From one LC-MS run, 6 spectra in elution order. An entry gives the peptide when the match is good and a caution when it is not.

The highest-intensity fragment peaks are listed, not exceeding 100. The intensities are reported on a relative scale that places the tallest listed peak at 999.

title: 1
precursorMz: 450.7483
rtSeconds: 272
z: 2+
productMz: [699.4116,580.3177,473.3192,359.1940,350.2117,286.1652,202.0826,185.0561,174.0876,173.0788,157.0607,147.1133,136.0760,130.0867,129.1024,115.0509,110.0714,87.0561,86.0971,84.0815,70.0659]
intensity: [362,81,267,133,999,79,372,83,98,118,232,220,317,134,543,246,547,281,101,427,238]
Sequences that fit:
  SNPEAVRK [0.70]
  none of these [0.30]
Annotated peaks: 70.0659 = imm P | 84.0815 = imm K-NH3 | 87.0561 = imm N | 129.1024 = y1-H2O | 130.0867 = y1-NH3 | 147.1133 = y1 | 174.0876 = a2 | 185.0561 = b2-NH3 | 202.0826 = b2 | 350.2117 = y6(2+) | 473.3192 = y4 | 699.4116 = y6

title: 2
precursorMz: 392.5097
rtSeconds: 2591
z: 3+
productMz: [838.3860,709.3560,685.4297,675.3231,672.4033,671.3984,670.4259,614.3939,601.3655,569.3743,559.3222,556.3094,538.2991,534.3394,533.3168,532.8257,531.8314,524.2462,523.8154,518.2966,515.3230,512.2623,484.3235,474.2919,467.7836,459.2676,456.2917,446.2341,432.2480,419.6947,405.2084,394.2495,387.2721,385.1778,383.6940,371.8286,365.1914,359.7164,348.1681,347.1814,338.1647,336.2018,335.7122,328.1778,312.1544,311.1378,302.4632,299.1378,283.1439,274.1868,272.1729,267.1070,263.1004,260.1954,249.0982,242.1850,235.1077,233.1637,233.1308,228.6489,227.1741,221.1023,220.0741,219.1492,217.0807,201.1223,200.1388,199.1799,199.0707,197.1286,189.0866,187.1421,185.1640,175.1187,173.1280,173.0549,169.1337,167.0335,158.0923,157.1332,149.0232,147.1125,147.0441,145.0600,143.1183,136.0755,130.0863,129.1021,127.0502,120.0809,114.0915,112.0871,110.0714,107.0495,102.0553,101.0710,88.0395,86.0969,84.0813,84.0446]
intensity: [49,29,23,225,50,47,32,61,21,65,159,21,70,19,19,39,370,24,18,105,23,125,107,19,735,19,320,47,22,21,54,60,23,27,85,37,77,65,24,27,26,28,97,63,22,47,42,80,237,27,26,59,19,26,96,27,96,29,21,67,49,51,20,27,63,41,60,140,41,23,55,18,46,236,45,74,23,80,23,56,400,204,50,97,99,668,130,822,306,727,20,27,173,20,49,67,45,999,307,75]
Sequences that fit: unknown

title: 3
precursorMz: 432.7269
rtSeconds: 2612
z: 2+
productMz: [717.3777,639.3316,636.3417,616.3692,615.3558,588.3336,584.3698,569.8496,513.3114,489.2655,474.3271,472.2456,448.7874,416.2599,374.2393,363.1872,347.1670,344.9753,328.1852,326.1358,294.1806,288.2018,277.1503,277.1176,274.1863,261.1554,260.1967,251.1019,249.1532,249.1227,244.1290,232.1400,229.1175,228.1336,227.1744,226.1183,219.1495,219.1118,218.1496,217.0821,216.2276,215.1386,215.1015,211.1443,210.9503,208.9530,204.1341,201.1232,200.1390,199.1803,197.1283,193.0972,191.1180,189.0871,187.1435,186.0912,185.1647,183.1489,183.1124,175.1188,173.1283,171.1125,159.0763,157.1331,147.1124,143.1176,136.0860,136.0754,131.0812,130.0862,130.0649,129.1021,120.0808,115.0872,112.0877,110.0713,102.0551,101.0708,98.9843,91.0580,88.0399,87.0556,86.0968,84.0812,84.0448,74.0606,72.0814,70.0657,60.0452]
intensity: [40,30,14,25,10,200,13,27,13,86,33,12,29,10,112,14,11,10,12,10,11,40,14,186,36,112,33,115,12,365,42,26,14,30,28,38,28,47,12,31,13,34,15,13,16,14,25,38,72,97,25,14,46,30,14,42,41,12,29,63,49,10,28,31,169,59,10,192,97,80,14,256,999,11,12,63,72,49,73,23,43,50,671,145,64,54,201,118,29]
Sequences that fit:
  FEVDLNK [0.95]
Annotated peaks: 72.0814 = imm V | 84.0448 = imm E-H2O | 84.0812 = imm K-NH3 | 86.0968 = imm L/I | 87.0556 = imm N | 88.0399 = imm D | 102.0551 = imm E | 120.0808 = imm F | 129.1021 = y1-H2O | 130.0862 = y1-NH3 | 147.1124 = y1 | 200.1390 = int LN-CO | 201.1232 = int EV-CO | 215.1015 = int VD | 228.1336 = int LN | 229.1175 = int EV | 244.1290 = y2-NH3 | 249.1227 = a2 | 261.1554 = y2 | 277.1176 = b2 | 328.1852 = int VDL | 374.2393 = y3 | 489.2655 = y4 | 588.3336 = y5 | 717.3777 = y6

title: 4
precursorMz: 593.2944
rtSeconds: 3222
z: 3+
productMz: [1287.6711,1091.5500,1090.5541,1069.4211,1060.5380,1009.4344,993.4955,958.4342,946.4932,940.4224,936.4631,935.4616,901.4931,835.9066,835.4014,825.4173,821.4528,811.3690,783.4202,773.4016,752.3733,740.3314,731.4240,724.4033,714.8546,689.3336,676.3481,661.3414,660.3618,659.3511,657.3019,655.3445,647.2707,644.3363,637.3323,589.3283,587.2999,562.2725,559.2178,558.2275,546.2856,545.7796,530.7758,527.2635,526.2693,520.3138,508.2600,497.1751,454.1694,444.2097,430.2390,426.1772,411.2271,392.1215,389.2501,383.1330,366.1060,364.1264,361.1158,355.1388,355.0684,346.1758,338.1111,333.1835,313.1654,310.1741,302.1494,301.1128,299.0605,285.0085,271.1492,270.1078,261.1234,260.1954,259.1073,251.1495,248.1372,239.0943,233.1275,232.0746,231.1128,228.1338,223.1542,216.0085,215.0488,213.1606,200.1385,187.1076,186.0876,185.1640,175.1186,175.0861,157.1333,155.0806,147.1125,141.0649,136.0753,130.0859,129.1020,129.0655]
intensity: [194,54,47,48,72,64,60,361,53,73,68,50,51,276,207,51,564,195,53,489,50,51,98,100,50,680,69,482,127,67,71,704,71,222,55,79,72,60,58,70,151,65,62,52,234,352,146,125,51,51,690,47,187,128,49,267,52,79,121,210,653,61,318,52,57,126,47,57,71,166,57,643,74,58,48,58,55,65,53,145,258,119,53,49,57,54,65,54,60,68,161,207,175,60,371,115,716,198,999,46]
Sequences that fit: unassigned

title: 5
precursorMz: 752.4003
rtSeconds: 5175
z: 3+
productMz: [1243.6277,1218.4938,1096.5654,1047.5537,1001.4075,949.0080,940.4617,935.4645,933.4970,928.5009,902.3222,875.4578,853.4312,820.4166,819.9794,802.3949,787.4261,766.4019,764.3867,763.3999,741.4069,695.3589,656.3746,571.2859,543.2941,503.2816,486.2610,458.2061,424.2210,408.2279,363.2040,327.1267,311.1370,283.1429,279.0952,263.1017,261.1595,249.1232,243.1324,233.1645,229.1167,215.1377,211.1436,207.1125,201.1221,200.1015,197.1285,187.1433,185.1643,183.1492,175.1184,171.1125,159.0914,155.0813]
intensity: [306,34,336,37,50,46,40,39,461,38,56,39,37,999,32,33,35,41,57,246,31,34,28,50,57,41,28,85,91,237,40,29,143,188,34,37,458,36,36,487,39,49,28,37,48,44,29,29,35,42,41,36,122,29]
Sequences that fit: none found
Some peaks fit a peptide that may have been co-isolated: LFFYLGPYQEVK/2 at m/z 752.40, with 261.1595 = b2 | 408.2279 = b3 | 503.2816 = y4 | 763.3999 = y6 | 820.4166 = y7 | 1096.5654 = y9 | 1243.6277 = y10

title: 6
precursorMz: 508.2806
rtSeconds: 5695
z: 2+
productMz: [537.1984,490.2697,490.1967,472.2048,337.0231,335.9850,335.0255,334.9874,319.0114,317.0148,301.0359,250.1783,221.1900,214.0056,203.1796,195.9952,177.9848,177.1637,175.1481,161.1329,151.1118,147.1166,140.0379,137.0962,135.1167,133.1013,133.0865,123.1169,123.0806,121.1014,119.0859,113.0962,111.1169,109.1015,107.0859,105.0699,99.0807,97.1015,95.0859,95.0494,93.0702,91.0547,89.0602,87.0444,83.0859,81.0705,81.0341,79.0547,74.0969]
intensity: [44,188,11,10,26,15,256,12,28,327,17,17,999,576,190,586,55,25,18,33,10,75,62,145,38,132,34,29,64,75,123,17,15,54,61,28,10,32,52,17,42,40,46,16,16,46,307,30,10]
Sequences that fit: unidentified

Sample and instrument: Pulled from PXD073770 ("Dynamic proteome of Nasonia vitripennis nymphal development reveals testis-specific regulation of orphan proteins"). Source organism: Nasonia vitripennis. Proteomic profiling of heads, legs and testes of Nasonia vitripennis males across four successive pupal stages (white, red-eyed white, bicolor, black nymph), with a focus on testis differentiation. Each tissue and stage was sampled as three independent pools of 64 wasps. Enzyme: trypsin. Measurements were performed with Q Exactive HF as the instrument.